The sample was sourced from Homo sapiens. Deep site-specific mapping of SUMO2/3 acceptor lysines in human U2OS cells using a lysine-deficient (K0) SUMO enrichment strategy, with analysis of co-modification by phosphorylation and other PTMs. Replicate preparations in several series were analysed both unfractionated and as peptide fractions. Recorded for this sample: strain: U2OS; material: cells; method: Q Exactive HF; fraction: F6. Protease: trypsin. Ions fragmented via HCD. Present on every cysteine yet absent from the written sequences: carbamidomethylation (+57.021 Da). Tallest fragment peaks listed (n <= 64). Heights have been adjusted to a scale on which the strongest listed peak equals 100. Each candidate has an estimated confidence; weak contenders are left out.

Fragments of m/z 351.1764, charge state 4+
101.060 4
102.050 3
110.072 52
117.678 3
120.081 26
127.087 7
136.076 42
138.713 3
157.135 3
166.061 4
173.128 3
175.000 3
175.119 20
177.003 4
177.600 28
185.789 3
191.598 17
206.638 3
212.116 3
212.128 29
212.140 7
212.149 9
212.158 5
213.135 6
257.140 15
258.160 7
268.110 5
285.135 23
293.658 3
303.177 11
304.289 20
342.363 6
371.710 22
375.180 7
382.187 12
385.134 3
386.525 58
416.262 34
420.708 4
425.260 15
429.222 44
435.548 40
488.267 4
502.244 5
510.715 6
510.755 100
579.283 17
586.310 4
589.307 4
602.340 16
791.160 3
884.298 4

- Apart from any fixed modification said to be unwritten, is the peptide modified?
  None.

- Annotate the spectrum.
  510.755 [y7++], 386.525 [y8+++], 110.072 [imm. H], 429.222 [y6++], 136.076 [imm. Y], 435.548 [y9+++], 120.081 [imm. F], 285.135 [internal-FH], 371.710 [y5++], 175.119 [y1+], 191.598 [b3++], 579.283 [y8++], 257.140 [internal-FH-CO], 382.187 [b3+], 303.177 [y2+], 502.244 [y7-NH3++], 420.708 [y6-NH3++], 586.310 [y4+], 293.658 [y4++]

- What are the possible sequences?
  1. PFHYDRPWQR - 99%

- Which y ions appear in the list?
  y1, y2, y4, y5, y6, y7, y8 and y9.

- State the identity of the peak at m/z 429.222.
  The ion y6++ gives the peak at m/z 429.222; it corresponds to the last 6 residues (DRPWQR), charge 2+.